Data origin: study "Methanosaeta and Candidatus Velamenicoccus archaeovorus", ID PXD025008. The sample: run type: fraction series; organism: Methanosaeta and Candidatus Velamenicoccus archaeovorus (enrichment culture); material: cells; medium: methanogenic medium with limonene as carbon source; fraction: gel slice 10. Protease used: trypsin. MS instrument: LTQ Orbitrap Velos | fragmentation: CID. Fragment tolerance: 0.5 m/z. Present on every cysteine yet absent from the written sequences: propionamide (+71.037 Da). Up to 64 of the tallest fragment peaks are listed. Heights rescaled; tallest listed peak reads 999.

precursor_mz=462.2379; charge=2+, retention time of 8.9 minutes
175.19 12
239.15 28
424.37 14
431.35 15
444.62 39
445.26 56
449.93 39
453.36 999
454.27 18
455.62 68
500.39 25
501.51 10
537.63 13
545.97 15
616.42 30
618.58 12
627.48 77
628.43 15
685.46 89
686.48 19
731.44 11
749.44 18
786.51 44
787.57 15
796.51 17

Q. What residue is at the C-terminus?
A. That is arginine (R).

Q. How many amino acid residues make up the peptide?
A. 8 residues in total.

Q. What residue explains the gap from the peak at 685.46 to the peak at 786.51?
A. The residue matching the gap of 101.05 is threonine (T), residue mass 101.05.

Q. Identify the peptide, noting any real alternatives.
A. HTGQPLDR (high)

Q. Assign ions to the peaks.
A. 175.19: y1; 239.15: b2; 453.36: prec-H2O++; 500.39: y4; 501.51: y4 isotope; 616.42: b6-H2O; 685.46: y6; 686.48: y6 isotope; 731.44: b7-H2O; 749.44: b7; 786.51: y7; 787.57: y7 isotope

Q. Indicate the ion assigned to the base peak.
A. The signal at m/z 453.36 corresponds to prec-H2O++, namely the whole peptide after loss of water.